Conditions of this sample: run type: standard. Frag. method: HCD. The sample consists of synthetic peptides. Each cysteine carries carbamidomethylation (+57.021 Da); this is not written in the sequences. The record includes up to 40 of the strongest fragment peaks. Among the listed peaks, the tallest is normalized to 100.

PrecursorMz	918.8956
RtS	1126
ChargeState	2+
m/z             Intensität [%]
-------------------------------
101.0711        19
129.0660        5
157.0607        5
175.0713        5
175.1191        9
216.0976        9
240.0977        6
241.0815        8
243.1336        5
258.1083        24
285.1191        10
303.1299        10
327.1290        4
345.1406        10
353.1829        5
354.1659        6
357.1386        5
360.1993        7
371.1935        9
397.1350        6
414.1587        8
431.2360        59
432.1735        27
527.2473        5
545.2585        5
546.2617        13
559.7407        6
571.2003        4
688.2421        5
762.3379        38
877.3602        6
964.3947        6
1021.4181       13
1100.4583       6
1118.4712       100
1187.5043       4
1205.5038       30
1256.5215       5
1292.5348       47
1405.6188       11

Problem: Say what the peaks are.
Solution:
175.1191 y1+ +R
360.1993 y4+ +GGA
431.2360 y5+ +A
546.2617 y6+ +D
762.3379 y8+ +SE
877.3602 y9+ +D
964.3947 y10+ +S
1021.4181 y11+ +G
1118.4712 y12+ +P
559.7407 y12++
1205.5038 y13+ +S
1292.5348 y14+ +S
1405.6188 y15+ +L
175.0713 b2+ +SS
303.1299 b3+ +Q
432.1735 b4+ +E
545.2585 b5+ +L
1100.4583 y12-H2O+
157.0607 b2-H2O+
285.1191 b3-H2O+
414.1587 b4-H2O+
527.2473 b5-H2O+
129.0660 internal AG
216.0976 internal SQ
240.0977 internal QE-H2O
243.1336 internal EL
258.1083 internal QE
327.1290 internal SQE-H2O
345.1406 internal SQE
353.1829 internal QEL-H2O
357.1386 internal PGSD
371.1935 internal QEL
101.0711 Imm-Q

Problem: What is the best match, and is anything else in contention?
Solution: SSQELSSPGSDSEDAGGAR
Certainty: 99%

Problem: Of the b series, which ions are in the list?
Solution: b2, b3, b4 and b5.